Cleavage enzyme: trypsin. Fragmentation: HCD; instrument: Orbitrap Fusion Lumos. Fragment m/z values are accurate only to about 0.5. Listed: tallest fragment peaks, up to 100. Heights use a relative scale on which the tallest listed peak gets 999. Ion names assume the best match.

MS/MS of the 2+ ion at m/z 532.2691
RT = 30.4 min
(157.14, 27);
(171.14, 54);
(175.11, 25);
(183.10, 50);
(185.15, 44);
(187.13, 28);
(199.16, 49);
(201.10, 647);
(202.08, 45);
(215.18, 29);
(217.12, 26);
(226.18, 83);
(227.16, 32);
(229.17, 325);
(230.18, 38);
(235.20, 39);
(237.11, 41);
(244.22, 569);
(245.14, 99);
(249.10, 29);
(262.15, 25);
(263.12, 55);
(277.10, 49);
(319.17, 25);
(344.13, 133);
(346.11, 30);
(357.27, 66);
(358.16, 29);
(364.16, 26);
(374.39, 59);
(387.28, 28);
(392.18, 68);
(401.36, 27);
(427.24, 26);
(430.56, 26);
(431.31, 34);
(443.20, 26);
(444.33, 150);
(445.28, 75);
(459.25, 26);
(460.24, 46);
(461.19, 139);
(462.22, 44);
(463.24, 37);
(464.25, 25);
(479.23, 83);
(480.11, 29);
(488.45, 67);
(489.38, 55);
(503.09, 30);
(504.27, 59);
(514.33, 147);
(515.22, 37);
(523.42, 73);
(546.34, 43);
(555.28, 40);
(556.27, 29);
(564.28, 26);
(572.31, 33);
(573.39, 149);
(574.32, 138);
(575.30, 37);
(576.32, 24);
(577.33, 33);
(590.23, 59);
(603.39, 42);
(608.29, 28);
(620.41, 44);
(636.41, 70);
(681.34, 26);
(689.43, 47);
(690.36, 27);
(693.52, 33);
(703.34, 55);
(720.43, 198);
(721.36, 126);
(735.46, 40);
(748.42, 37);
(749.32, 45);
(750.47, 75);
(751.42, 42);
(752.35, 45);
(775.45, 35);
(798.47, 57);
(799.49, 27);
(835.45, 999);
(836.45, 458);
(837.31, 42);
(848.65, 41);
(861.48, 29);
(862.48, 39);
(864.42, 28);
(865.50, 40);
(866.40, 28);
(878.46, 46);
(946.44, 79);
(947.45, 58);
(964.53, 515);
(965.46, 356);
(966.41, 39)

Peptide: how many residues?
Number of residues: 9.

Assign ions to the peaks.
a2	201.10
y2-H2O	226.18
b2	229.17
y2	244.22
b3	344.13
y3	357.27
y4	444.33
y5	573.39
y6	720.43
y7	835.45
y7 iso1	836.45
y8	964.53
y8 iso1	965.46

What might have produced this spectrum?
VEDFESLPK [99%]

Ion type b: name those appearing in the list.
b2 and b3.

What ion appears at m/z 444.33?
The annotation at m/z 444.33 is y4, which stands for the last 4 residues (SLPK), charge 1+.